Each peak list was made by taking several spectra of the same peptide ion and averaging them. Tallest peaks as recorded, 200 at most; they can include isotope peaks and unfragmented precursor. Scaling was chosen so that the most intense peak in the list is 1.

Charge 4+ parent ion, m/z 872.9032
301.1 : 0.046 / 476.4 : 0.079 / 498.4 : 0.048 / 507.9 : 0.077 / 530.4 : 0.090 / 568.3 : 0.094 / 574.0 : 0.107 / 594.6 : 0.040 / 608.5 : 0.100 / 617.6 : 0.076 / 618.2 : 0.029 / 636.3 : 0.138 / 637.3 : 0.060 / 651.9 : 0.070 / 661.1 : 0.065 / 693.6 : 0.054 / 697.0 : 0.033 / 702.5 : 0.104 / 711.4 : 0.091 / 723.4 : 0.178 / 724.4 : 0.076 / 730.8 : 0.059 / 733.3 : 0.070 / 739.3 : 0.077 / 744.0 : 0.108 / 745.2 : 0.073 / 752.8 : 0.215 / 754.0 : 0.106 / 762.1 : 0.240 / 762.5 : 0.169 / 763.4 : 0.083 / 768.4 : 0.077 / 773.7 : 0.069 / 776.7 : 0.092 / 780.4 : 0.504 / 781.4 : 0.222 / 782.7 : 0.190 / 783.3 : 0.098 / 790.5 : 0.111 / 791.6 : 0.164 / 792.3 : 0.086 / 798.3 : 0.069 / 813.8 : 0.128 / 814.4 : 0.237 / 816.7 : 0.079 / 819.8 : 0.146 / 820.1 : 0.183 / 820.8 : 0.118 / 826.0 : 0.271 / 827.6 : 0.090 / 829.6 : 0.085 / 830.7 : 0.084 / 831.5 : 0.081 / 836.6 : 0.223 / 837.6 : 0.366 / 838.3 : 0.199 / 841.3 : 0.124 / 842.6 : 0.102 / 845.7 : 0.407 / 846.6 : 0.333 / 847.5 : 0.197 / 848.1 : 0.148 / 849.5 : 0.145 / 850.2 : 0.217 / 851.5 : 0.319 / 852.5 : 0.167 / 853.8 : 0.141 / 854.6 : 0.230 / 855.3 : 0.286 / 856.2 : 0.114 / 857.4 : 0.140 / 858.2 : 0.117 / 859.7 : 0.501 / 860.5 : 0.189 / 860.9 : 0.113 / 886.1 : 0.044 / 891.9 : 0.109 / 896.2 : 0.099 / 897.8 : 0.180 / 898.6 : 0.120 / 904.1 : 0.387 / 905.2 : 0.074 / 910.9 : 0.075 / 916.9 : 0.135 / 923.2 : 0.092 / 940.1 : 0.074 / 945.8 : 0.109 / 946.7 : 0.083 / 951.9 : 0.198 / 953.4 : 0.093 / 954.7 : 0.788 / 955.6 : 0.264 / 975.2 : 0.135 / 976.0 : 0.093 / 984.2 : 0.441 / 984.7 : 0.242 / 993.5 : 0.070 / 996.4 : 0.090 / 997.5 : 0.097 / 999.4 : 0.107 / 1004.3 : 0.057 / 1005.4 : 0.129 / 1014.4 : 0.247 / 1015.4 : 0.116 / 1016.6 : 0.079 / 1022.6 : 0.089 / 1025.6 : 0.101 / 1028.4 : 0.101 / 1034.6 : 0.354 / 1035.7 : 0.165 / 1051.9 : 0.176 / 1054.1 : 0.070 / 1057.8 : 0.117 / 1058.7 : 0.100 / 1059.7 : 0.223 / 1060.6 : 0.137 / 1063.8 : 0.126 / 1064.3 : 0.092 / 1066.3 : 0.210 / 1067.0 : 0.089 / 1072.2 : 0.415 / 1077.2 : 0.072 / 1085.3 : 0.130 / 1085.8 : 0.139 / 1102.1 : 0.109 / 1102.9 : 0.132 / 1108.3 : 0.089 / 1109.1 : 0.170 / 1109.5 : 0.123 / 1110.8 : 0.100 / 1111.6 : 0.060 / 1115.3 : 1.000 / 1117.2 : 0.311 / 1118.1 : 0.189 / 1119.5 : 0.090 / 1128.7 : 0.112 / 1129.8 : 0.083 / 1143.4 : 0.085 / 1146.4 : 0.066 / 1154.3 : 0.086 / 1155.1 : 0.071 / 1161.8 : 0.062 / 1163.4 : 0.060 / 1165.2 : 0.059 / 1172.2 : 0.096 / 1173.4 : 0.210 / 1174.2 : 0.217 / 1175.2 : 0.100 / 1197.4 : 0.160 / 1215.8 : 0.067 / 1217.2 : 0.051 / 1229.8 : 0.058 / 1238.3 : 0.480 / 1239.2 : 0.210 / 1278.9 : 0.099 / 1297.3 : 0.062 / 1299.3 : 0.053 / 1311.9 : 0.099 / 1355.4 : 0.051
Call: HYPEAGIQYSSSTTGDGRPLDIEFSGSC(cam)SLEK (very high)
Modified residues: carbamidomethylation on C28 | Molecular formula: C149H226N40O55S | Calculated monoisotopic mass: 3487.5838 Da | From protein: NADH dehydrogenase [ubiquinone] 1 alpha subcomplex subunit 10, mitochondrial (Ndufa10, Q561S0) | Order taken from the database: H1-Y2, P3-I7, G17-R18, P19-D21, S29-L30
What each peak is: 301.1 (b2); 476.4 (y4); 507.9 (y9++); 530.4 (b9++); 574.0 (b10++); 636.3 (y5); 723.4 (y6); 724.4 (y6 iso1); 768.4 (b7); 780.4 (y7); 781.4 (y7 iso1); 790.5 (b15++); 848.1 (b16++); 904.1 (b25+++); 954.7 (b18++); 984.2 (y18++); 1014.4 (y9); 1015.4 (y9 iso1); 1034.6 (y19++); 1059.7 (b20++ or b9); 1072.2 (b30+++); 1085.3 (y20++); 1115.3 (b31+++); 1117.2 (b21++); 1128.7 (y21++); 1143.4 (y10); 1172.2 (y22++); 1238.3 (b23++); 1297.3 (y24++); 1311.9 (b24++); 1355.4 (b25++)

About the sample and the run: This sample is of Rattus norvegicus origin. Frag. method: CID. Expect fragment mass errors of up to 0.5 m/z.